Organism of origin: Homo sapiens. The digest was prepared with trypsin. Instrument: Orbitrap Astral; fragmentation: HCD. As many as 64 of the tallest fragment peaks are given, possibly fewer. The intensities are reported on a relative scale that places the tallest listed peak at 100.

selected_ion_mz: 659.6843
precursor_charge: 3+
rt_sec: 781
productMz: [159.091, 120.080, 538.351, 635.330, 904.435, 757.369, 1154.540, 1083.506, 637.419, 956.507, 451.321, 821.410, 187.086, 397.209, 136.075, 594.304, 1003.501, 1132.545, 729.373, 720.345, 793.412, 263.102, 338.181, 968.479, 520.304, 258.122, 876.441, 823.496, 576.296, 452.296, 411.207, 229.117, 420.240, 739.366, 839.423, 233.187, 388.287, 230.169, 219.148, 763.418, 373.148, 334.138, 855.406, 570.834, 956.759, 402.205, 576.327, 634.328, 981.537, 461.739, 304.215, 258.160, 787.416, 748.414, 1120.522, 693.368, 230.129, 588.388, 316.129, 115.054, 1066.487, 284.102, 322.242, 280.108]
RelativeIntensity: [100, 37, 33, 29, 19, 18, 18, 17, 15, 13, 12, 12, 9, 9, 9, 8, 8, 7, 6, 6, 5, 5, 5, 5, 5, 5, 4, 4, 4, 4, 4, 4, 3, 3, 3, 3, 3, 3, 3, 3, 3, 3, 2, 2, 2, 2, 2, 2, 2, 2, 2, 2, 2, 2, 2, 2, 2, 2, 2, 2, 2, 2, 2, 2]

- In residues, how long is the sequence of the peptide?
  11 amino acid residues.

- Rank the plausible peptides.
  [+304.2071]-SQDWFDAWVSK[+304.2071], probability 99%

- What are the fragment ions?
  120.08 imm F | 159.09 imm W | 230.13 int AW-CO | 258.12 int AW | 263.10 int FD | 334.14 int FDA | 373.15 int DAW | 451.32 y1 | 520.30 b2 | 538.35 y2 | 635.33 b3 | 637.42 y3 | 729.37 y9^2+ | 793.41 a4 | 821.41 b4 | 823.50 y4 | 968.48 b5 | 1066.49 b6-NH3 | 1083.51 b6 | 1154.54 b7

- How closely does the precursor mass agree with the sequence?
  Theory gives m/z 659.6836; the error is then +1.1 ppm.

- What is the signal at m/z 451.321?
  You are looking at y1 at m/z 451.321, which corresponds to the last residue (K), charge 1+.

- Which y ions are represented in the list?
  y1, y2, y3, y4 and y9.